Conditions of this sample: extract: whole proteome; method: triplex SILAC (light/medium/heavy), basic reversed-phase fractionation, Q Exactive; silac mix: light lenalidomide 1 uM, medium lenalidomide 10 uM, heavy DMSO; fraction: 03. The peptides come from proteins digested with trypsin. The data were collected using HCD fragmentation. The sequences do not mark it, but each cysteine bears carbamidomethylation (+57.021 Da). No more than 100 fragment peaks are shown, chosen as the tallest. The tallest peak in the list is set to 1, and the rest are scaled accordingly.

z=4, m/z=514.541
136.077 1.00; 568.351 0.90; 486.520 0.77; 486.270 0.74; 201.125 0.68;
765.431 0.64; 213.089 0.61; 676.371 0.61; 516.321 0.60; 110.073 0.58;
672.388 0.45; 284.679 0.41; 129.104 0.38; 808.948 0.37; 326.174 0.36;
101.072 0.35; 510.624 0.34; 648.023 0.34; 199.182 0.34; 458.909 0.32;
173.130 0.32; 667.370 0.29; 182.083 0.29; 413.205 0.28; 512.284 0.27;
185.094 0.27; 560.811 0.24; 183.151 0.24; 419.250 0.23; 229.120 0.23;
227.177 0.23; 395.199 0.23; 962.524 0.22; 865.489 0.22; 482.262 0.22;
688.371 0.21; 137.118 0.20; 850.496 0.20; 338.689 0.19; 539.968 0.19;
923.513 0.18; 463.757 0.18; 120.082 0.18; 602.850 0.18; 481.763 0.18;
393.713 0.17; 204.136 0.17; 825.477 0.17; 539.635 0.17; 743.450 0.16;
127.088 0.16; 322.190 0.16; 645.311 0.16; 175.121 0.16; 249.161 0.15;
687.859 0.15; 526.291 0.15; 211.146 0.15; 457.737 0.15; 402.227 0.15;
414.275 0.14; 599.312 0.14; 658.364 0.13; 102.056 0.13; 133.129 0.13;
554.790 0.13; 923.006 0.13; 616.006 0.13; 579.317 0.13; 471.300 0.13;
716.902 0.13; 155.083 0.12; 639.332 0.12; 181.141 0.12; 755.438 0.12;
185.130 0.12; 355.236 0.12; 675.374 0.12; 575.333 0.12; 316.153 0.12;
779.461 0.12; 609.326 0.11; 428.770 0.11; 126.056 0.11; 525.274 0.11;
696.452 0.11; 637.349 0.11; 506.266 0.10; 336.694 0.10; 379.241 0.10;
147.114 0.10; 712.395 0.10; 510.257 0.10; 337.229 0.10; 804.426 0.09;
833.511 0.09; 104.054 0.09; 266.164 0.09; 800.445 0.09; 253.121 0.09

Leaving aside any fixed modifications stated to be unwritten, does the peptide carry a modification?
No, none to report.

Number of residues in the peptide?
19 residues in total.

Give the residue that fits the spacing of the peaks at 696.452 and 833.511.
The residue matching the gap of 137.059 is histidine (H), residue mass 137.059.

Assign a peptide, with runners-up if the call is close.
LPDLSPVENKEHKPGPIGK
ID confidence: 0.99

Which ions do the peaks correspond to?
102.056 E immonium, 110.073 H immonium, 129.104 y1-H2O, 147.114 y1, 183.151 a2, 204.136 y2, 211.146 b2, 284.679 y6(2+), 316.153 int. DLS, 326.174 b3, 413.205 int. PDLS, 414.275 y4, 471.300 y5, 486.270 y18(4+), 486.520 y18(4+) iso1, 510.257 int. PDLSP, 510.624 y14(3+), 526.291 b5, 539.635 y15(3+), 539.968 y15(3+) iso1, 568.351 y6, 602.850 y11(2+), 609.326 int. PDLSPV, 648.023 y18(3+), 658.364 y12-H2O(2+), 667.370 y12(2+), 696.452 y7, 716.902 y13(2+), 765.431 y14(2+), 808.948 y15(2+), 833.511 y8, 865.489 y16(2+), 923.006 y17(2+), 923.513 y17(2+) iso1, 962.524 y18-H2O(2+)